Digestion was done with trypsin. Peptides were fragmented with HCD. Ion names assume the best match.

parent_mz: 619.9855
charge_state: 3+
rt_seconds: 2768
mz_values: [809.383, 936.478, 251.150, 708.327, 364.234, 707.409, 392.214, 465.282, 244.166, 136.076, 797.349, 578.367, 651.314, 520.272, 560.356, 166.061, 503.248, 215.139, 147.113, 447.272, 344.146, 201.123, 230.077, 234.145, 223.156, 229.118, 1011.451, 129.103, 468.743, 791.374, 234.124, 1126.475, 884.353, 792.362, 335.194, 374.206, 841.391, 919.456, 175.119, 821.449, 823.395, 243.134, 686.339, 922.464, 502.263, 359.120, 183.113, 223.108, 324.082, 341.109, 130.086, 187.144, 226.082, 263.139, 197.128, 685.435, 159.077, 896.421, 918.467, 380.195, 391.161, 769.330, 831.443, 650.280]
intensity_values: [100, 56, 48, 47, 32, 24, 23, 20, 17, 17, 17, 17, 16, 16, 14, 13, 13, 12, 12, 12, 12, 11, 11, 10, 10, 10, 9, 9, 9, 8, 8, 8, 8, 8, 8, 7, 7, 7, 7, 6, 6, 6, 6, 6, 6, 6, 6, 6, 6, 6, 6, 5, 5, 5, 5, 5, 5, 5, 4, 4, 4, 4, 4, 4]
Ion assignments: 147.113 (y1 +K); 234.145 (y2 +S); 335.194 (y3 +T); 392.214 (y4 +G); 520.272 (y5 +Q); 651.314 (y6 +M); 809.383 (y8 +TG); 922.464 (y9 +I); 251.150 (b2 +IH); 364.234 (b3 +L); 465.282 (b4 +T); 578.367 (b5 +L); 707.409 (b6 +E); 821.449 (b7 +N); 936.478 (b8 +D); 468.743 (b8++); 129.103 (y1-H2O); 130.086 (y1-NH3); 374.206 (y4-H2O); 502.263 (y5-H2O); 503.248 (y5-NH3); 791.374 (y8-H2O); 792.362 (y8-NH3); 447.272 (b4-H2O); 560.356 (b5-H2O); 918.467 (b8-H2O); 919.456 (b8-NH3); 223.156 (a2); 159.077 (TG internal); 187.144 (LT-CO internal); 197.128 (LT-H2O internal); 201.123 (DI-CO internal); 215.139 (LT internal); 229.118 (DI internal); 230.077 (ND internal); 243.134 (LE internal); 341.109 (END-H2O internal); 359.120 (END internal)
Candidates:
* IHLTLENDITGMQGTSK (confidence 99%)
PTMs: none | Chemical formula: C78H132N22O28S | Bonds covered: 14 of 16 | Residues the ladder does not order: I1-H2, T10-G11